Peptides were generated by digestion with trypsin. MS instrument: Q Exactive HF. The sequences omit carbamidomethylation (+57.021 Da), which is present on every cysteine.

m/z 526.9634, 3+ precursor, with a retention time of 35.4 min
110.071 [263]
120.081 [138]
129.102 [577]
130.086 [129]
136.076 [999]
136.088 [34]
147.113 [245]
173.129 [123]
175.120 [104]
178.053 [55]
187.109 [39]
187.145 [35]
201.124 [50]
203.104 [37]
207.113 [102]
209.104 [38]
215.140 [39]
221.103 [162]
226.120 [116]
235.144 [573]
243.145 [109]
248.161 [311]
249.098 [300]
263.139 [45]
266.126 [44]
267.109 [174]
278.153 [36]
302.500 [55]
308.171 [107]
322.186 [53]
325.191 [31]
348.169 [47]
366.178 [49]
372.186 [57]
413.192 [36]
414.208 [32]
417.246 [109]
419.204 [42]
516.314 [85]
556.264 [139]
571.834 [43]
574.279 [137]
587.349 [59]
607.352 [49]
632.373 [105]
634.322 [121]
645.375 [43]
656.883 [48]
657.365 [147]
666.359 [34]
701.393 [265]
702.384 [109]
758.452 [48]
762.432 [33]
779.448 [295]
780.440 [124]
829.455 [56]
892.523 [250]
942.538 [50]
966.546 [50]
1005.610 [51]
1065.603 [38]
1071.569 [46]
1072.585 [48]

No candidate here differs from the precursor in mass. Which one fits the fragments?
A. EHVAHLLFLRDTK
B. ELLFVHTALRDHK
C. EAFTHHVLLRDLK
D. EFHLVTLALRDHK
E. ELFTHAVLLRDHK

A
Count the b and y ions that match: 13 for A, 2 for B, 1 for C, 2 for D and 2 for E.

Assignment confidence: confident
Peak assignments: imm(H) (110.071); imm(F) (120.081); y1-H2O (129.102); y1-NH3 (130.086); y1 (147.113); y2 (248.161); b2-H2O (249.098); b2 (267.109); y5-NH3^2 (308.171); internal-AHL (322.186); b3-H2O (348.169); b3 (366.178); b4-H2O (419.204); b5-H2O (556.264); y9^2 (571.834); b5 (574.279); y10^2 (607.352); y5 (632.373); y11^2 (656.883); b11-H2O^2 (657.365); b11^2 (666.359); y6 (779.448); y7 (892.523); y8 (1005.610)
Another precursor seems to contribute: YVNKEIQNAVNGVK/3 at m/z 525.95, with b2 (263.139); y4 (417.246); y5 (516.314); y6 (587.349); b5 (634.322); y7 (701.393); y8 (829.455); y9 (942.538)